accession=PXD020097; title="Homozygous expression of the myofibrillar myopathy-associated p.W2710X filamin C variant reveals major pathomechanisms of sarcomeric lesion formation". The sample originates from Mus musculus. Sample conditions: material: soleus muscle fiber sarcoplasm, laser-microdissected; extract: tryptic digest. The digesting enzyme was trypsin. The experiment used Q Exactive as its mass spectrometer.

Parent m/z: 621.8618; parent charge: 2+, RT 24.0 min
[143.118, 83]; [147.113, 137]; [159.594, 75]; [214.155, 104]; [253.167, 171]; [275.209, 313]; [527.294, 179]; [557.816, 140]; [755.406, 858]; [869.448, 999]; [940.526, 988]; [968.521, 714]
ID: [Carbamidomethyl]-LRAEIDNVKK (confidence 45%); alternatively LRAE[Carbamidomethyl]IDNVKK (confidence 20%)
Peak labels (best match):
869.448: b7
940.526: a8
755.406: b6
968.521: b8
275.209: y2
527.294: b4
147.113: y1
143.118: a1